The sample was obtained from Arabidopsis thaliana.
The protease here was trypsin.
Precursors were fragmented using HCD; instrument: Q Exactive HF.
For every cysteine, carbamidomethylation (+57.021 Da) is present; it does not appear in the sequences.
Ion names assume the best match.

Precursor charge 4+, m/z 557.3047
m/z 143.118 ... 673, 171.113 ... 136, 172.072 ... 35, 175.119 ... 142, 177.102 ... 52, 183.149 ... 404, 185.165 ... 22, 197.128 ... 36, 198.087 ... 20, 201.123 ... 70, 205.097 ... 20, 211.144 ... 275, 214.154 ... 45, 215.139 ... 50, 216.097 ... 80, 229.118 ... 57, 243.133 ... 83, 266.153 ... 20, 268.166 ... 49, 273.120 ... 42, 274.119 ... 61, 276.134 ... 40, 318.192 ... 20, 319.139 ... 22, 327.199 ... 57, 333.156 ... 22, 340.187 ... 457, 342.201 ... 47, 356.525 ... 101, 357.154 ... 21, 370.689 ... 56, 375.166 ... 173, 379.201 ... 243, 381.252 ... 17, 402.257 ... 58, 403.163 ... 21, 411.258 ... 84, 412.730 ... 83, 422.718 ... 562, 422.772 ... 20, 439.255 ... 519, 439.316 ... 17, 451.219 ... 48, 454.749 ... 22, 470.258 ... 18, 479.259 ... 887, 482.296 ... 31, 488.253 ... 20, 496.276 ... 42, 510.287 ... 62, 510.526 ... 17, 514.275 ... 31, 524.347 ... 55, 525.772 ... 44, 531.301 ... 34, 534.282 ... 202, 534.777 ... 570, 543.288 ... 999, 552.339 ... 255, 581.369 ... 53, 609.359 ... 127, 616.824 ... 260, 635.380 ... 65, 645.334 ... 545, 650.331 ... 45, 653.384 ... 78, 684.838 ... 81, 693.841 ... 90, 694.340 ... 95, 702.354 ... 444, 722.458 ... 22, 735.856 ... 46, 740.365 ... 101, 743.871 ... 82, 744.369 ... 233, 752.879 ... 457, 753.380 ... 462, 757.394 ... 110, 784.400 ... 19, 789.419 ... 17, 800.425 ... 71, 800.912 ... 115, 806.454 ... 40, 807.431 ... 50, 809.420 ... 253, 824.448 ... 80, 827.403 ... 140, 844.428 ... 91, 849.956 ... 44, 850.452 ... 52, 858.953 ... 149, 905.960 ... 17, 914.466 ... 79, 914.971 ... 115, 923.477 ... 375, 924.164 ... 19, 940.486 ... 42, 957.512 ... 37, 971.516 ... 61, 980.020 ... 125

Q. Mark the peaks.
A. 175.119 is y1 +R, 402.257 is y3 +AR, 531.301 is y4 +E, 266.153 is y4 2+, 757.394 is y6 +PE, 379.201 is y6 2+, 844.428 is y7 +S, 422.718 is y7 2+, 957.512 is y8 +I, 479.259 is y8 2+, 543.288 is y9 2+ +Q, 616.824 is y10 2+ +F, 645.334 is y11 2+ +G, 702.354 is y12 2+ +N, 752.879 is y13 2+ +T, 809.420 is y14 2+ +I, 858.953 is y15 2+ +V, 923.477 is y16 2+ +E, 980.020 is y17 2+ +L, 171.113 is b2 +GL, 268.166 is b3 +P, 381.252 is b4 +L, 510.287 is b5 +E, 609.359 is b6 +V, 514.275 is y4-NH3, 740.365 is y6-NH3, 370.689 is y6-NH3 2+, 827.403 is y7-NH3, 940.486 is y8-NH3, 470.258 is y8-H2O 2+, 534.282 is y9-H2O 2+, 534.777 is y9-NH3 2+, 693.841 is y12-NH3 2+, 743.871 is y13-H2O 2+, 744.369 is y13-NH3 2+, 800.912 is y14-NH3 2+, 849.956 is y15-H2O 2+, 914.466 is y16-H2O 2+, 914.971 is y16-NH3 2+, 143.118 is a2, 482.296 is a5, 581.369 is a6, 172.072 is int(NG), 177.102 is int(GF-CO), 183.149 is int(LP-CO), 197.128 is int(IT-H2O), 198.087 is int(TN-H2O), 201.123 is int(IS), 205.097 is int(GF), 211.144 is int(LP), 215.139 is int(IT), 216.097 is int(TN), 229.118 is int(EV), 243.133 is int(LE), 273.120 is int(TNG), 276.134 is int(FQ), 319.139 is int(NGF), 333.156 is int(GFQ), 340.187 is int(PLE), 342.201 is int(LEV), 439.255 is int(PLEV), 552.339 is int(PLEVI), 653.384 is int(PLEVIT), 694.340 is y12-NH3 2+ M+1, 753.380 is y13 2+ M+1, 850.452 is y15-H2O 2+ M+1

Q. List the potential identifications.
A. GLPLEVITNGFQISPEEARR, probability 0.99